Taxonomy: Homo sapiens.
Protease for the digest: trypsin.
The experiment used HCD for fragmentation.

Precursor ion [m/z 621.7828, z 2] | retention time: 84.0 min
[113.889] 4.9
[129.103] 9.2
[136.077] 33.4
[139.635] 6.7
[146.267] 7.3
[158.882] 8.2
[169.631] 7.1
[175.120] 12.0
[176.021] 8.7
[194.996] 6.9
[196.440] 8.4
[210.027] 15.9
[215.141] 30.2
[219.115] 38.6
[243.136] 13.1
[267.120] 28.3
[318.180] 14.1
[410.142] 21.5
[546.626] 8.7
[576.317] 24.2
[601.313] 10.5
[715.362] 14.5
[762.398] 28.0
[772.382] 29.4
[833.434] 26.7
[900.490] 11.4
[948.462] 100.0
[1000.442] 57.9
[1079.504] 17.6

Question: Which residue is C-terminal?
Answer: The residue is arginine (R).

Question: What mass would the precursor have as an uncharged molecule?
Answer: M = (m/z − 1.00728) × 2 = 1241.551 Da.

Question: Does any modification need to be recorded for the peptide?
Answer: The answer is no.

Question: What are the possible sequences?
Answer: YMDAWNTVSR - 0.99

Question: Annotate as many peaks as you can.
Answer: 136.077: immonium Y, 175.120: y1+, 267.120: a2+, 410.142: b3+, 576.317: y5+, 762.398: y6+, 833.434: y7+, 948.462: y8+, 1079.504: y9+

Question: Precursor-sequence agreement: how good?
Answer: Error +0.9 ppm vs. calculated m/z 621.7822.

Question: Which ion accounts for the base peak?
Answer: The peak at m/z 948.462 comes from y8+, that is, the last 8 residues (DAWNTVSR), charge 1+.

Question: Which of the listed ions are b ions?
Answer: b3.